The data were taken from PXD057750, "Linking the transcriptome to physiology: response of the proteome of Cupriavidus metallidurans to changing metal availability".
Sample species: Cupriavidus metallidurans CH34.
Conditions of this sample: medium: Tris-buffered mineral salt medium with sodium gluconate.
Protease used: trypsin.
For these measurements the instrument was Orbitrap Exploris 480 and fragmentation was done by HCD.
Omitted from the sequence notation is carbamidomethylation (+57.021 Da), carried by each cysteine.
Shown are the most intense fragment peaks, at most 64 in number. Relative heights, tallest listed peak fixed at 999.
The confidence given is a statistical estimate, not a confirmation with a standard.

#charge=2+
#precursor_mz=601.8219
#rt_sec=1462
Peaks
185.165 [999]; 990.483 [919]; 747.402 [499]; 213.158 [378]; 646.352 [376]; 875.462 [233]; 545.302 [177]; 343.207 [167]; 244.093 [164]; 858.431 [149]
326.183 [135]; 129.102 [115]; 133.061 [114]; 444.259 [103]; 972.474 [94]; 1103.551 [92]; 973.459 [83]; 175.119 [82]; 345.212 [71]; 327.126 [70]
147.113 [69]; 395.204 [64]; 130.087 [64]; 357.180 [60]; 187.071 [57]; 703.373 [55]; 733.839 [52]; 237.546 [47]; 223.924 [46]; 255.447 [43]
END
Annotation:
175.119  y1+
343.207  y3+
444.259  y4+
545.302  y5+
646.352  y6+
747.402  y7+
875.462  y8+
990.483  y9+
1103.551  y10+
213.158  b2+
326.183  y3-NH3+
858.431  y8-NH3+
972.474  y9-H2O+
973.459  y9-NH3+
185.165  a2+
244.093  internal DQ
First choice: VIDQTTTTPAR [99%]
Mods: none; Precursor mass error: -0.8 ppm; Intensity explained: 83%; Bond coverage: 9 of 10; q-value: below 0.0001; Neutral mass: 1201.629 Da